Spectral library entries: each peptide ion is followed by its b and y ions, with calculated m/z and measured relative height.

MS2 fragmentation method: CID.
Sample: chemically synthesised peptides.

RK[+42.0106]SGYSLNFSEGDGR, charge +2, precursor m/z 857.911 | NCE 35
327.2139 = 2 [b2]
347.1674 = 1 [y3]
404.1888 = 14 [y4]
414.2459 = 1 [b3]
471.2674 = 1 [b4]
533.2314 = 2 [y5]
548.2827 = 2 [b9++]
620.2634 = 4 [y6]
634.3307 = 5 [b5]
694.8075 = 1 [y13++]
721.3628 = 5 [b6]
742.3442 = 1 [b13++]
767.3318 = 6 [y7]
770.8550 = 1 [b14++]
779.8602 = 2 [y14++]
834.4468 = 12 [b7]
881.3748 = 4 [y8]
948.4897 = 10 [b8]
994.4589 = 4 [y9]
1081.4908 = 3 [y10]
1095.5582 = 9 [b9]
1182.5902 = 8 [b10]
1244.5542 = 1 [y11]
1301.5757 = 4 [y12]
1311.6328 = 27 [b11]
1368.6543 = 2 [b12]
1388.6077 = 9 [y13]
1483.6812 = 100 [b13]
1540.7026 = 4 [b14]
1558.7133 = 8 [y14]

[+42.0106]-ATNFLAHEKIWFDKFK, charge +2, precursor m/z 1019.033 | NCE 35
294.1812 = 4 [y2]
329.1456 = 14 [b3]
422.2762 = 20 [y3]
476.2140 = 59 [b4]
537.3031 = 10 [y4]
556.3186 = 2 [y8++]
584.3115 = 1 [b10++]
589.2980 = 21 [b5]
660.3351 = 10 [b6]
677.3511 = 2 [b11++]
684.3715 = 18 [y5]
689.3693 = 7 [y10++]
724.8879 = 11 [y11++]
750.8853 = 2 [b12++]
781.4299 = 10 [y12++]
797.3940 = 20 [b7]
808.3988 = 18 [b13++]
854.9641 = 15 [y13++]
870.4509 = 44 [y6]
872.4463 = 49 [b14++]
911.9856 = 14 [y14++]
926.4366 = 43 [b8]
945.9805 = 100 [b15++]
962.5094 = 17 [y15++]
983.5349 = 22 [y7]
1054.5316 = 19 [b9]
1111.6299 = 27 [y8]
1167.6157 = 22 [b10]
1240.6725 = 23 [y9]
1353.6949 = 24 [b11]
1377.7313 = 38 [y10]
1448.7686 = 28 [y11]
1500.7634 = 15 [b12]
1561.8525 = 9 [y12]
1615.7904 = 38 [b13]
1708.9210 = 3 [y13]
1743.8854 = 5 [b14]

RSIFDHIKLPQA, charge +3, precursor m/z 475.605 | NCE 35
315.1663 = 19 [y3]
357.2245 = 8 [b3]
378.6930 = 100 [b6++]
403.7478 = 46 [y7++]
428.2504 = 12 [y4]
435.2350 = 42 [b7++]
461.2613 = 15 [y8++]
499.2825 = 12 [b8++]
504.2929 = 8 [b4]
534.7955 = 8 [y9++]
555.8246 = 38 [b9++]
556.3453 = 81 [y5]
591.3375 = 23 [y10++]
604.3510 = 23 [b10++]
619.3198 = 69 [b5]
634.8535 = 15 [y11++]
668.3802 = 35 [b11++]
669.4294 = 35 [y6]
756.3787 = 23 [b6]
869.4628 = 8 [b7]

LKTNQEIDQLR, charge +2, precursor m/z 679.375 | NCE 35
242.1863 = 20 [b2]
288.2030 = 6 [y2]
343.2340 = 9 [b3]
416.2616 = 54 [y3]
531.2885 = 29 [y4]
558.7858 = 3 [y9++]
585.3355 = 3 [b5]
622.8333 = 23 [y10++]
644.3726 = 29 [y5]
714.3781 = 9 [b6]
773.4152 = 29 [y6]
827.4622 = 11 [b7]
901.4738 = 17 [y7]
942.4891 = 43 [b8]
1015.5167 = 37 [y8]
1116.5643 = 100 [y9]
1183.6317 = 6 [b10]

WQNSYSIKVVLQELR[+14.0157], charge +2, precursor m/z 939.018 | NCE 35
302.2187 = 22 [y2]
315.1452 = 8 [b2]
429.1881 = 4 [b3]
431.2613 = 11 [y3]
435.7740 = 1 [y7++]
499.8215 = 1 [y8++]
516.2201 = 6 [b4]
553.7851 = 1 [b9++]
556.3635 = 3 [y9++]
559.3198 = 23 [y4]
603.3193 = 2 [b10++]
672.4039 = 46 [y5]
679.2834 = 7 [b5]
681.4112 = 5 [y11++]
723.8906 = 4 [b12++]
724.9272 = 5 [y12++]
771.4723 = 77 [y6]
781.9487 = 91 [y13++]
788.4119 = 7 [b13++]
844.9540 = 13 [b14++]
845.9780 = 9 [y14++]
870.5407 = 86 [y7]
879.3995 = 9 [b7]
998.6357 = 100 [y8]
1007.4945 = 9 [b8]
1106.5629 = 36 [b9]
1111.7197 = 32 [y9]
1198.7518 = 77 [y10]
1205.6313 = 20 [b10]
1318.7155 = 12 [b11]
1361.8151 = 31 [y11]
1446.7739 = 1 [b12]
1448.8472 = 21 [y12]
1562.8900 = 30 [y13]
1575.8165 = 18 [b13]
1688.9006 = 8 [b14]

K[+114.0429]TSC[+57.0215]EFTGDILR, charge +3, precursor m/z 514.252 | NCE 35
172.6001 = 3 [b2++]
175.1190 = 7 [y1]
201.1472 = 8 [y3++]
287.1714 = 2 [y5++]
288.2030 = 9 [y2]
296.1314 = 2 [b4++]
337.6952 = 23 [y6++]
344.1928 = 9 [b2]
360.6527 = 11 [b5++]
401.2871 = 24 [y3]
411.2294 = 22 [y7++]
431.2249 = 11 [b3]
434.1869 = 70 [b6++]
475.7507 = 48 [y8++]
484.7108 = 100 [b7++]
516.3140 = 1 [y4]
555.7661 = 6 [y9++]
570.7349 = 10 [b9++]
573.3355 = 83 [y5]
591.2555 = 13 [b4]
599.2820 = 5 [y10++]
627.2770 = 15 [b10++]
649.8059 = 11 [y11++]
674.3832 = 64 [y6]
683.8190 = 13 [b11++]
720.2981 = 22 [b5]
821.4516 = 11 [y7]
867.3665 = 8 [b6]

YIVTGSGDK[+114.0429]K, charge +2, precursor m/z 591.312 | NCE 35
277.1547 = 69 [b2]
376.2231 = 24 [b3]
389.2507 = 16 [y2]
403.7038 = 4 [y7++]
453.2380 = 51 [y8++]
477.2708 = 21 [b4]
504.2776 = 7 [y3]
509.7800 = 7 [y9++]
518.2589 = 1 [b9++]
534.2922 = 30 [b5]
561.2991 = 25 [y4]
621.3243 = 6 [b6]
648.3311 = 23 [y5]
678.3457 = 2 [b7]
705.3526 = 61 [y6]
793.3727 = 8 [b8]
806.4003 = 94 [y7]
905.4687 = 100 [y8]
1018.5527 = 1 [y9]
1035.5105 = 6 [b9]

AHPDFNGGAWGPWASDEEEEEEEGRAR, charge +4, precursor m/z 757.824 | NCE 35
398.6723 = 2 [b8++]
434.1908 = 4 [b9++]
488.2281 = 1 [y8++]
527.2305 = 16 [b10++]
555.7412 = 24 [b11++]
604.2676 = 2 [b12++]
607.9222 = 2 [y15+++]
640.2732 = 59 [y16+++]
659.2803 = 67 [y17+++]
682.2944 = 2 [b6]
697.3073 = 2 [b13++]
721.3068 = 63 [y18+++]
732.8258 = 8 [b14++]
739.3158 = 5 [b7]
782.8215 = 16 [y13++]
796.3373 = 6 [b8]
818.3401 = 9 [y14++]
867.3744 = 30 [b9]
908.3795 = 1 [y24+++]
911.3798 = 6 [y15++]
940.7305 = 7 [y25+++]
952.0586 = 1 [b26+++]
959.9061 = 100 [y16++]
988.4169 = 83 [y17++]
1053.4537 = 14 [b10]
1081.4565 = 27 [y18++]
1110.4752 = 14 [b11]
1116.9751 = 1 [y19++]